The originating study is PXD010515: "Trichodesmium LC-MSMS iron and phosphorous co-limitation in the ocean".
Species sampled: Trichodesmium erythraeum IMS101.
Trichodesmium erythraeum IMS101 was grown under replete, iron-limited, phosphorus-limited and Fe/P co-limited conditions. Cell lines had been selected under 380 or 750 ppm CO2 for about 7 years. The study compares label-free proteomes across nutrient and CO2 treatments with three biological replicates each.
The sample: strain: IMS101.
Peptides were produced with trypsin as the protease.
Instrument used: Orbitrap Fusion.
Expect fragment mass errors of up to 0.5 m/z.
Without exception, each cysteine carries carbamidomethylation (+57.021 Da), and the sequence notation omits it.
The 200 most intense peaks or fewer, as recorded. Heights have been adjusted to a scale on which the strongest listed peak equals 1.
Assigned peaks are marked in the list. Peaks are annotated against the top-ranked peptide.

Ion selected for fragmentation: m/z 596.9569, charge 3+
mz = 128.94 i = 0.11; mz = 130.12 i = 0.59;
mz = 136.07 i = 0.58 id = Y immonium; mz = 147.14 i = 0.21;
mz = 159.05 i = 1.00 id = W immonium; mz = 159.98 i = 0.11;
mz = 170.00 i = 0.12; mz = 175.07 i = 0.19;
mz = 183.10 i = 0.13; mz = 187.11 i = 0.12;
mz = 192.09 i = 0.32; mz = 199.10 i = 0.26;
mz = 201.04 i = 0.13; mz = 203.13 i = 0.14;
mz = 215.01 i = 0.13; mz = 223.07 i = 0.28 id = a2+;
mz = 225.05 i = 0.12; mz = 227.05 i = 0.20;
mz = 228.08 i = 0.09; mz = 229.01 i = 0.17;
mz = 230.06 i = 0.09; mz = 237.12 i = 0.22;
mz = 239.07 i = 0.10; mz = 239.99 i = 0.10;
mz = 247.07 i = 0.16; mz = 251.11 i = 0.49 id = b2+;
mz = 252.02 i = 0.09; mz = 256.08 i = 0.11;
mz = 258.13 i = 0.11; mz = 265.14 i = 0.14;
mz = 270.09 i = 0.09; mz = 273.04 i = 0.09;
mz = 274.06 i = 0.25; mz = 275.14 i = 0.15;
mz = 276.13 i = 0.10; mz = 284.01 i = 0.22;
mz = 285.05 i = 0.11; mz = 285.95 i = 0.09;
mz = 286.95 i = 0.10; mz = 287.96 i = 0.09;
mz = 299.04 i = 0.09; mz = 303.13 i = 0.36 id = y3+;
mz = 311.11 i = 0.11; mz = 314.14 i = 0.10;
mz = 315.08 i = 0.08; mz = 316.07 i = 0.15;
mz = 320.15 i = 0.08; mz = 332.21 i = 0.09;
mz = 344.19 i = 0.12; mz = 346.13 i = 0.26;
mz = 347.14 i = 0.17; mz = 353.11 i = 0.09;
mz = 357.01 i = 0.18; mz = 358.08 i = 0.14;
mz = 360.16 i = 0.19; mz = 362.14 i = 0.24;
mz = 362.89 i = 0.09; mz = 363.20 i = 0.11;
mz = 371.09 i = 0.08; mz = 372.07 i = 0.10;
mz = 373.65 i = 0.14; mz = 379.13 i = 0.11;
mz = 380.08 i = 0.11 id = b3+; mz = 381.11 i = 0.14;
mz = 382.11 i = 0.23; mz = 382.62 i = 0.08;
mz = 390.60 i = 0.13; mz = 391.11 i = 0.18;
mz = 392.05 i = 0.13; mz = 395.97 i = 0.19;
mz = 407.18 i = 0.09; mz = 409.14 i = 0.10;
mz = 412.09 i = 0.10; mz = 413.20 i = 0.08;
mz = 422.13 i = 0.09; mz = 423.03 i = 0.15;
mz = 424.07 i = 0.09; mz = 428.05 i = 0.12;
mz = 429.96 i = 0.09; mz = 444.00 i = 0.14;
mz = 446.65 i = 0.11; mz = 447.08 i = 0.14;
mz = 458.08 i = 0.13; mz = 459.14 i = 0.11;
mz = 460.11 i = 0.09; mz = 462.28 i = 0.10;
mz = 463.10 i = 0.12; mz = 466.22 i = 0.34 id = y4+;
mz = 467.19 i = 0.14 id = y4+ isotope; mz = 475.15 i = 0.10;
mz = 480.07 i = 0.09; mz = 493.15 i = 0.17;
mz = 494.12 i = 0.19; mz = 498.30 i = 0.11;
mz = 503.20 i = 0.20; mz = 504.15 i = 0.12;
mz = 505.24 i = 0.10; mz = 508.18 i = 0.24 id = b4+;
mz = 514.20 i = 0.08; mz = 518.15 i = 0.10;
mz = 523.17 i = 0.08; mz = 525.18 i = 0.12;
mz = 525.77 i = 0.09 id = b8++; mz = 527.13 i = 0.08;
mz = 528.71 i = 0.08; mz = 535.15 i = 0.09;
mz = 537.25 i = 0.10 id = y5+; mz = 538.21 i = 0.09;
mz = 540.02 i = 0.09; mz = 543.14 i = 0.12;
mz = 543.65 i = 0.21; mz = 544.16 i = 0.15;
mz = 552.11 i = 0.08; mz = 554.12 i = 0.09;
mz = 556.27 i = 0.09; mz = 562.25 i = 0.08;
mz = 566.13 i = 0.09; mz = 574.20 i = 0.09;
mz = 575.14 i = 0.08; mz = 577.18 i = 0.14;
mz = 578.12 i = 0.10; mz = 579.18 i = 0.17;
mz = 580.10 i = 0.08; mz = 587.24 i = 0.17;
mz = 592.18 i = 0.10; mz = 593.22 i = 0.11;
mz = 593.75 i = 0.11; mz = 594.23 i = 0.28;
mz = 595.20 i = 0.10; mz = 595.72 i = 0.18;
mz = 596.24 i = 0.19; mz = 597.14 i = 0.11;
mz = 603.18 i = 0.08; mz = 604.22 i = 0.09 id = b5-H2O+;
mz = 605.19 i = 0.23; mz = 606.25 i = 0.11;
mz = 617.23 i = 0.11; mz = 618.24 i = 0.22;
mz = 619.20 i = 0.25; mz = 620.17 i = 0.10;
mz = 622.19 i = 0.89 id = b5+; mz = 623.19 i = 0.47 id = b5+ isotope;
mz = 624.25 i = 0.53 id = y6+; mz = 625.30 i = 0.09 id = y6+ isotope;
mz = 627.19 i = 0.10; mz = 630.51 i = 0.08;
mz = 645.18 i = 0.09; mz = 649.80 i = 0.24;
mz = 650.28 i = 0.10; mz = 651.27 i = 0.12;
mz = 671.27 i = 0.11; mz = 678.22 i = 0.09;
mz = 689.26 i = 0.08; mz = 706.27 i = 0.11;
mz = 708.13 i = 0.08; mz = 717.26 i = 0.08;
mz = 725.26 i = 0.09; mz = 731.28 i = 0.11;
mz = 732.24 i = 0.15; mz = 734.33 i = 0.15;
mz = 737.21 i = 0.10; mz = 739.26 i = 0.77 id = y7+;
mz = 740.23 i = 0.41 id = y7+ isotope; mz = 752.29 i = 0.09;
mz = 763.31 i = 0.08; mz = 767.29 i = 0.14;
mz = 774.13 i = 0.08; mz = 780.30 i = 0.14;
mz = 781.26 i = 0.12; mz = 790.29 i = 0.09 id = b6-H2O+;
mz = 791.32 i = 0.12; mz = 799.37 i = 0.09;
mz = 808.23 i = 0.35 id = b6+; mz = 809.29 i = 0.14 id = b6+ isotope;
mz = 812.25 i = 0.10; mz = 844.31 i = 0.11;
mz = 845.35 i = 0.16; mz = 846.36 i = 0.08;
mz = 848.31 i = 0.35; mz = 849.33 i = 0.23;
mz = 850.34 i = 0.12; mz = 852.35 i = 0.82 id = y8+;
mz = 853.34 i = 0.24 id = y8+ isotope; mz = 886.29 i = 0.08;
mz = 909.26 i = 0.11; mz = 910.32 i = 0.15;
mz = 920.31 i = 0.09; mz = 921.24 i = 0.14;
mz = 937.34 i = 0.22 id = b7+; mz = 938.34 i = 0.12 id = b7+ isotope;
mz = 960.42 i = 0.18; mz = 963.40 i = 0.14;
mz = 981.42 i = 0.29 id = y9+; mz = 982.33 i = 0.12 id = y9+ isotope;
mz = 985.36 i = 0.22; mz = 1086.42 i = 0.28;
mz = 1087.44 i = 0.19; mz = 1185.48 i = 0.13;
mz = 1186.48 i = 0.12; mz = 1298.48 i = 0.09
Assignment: HLEQNWELDSAYGVK
Match confidence: very strong
Elemental formula: C80H117N21O26; Calculated mass: 1787.8479 Da; Explained intensity: 29%; Cleavages seen: 11 of 14; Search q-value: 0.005; Protein: Twitching motility protein (Tery_1747, Q114R7); Organism: Trichodesmium erythraeum; Measured neutral mass: 1787.849 Da; Residues whose order the peaks leave open: H1-L2, G13-K15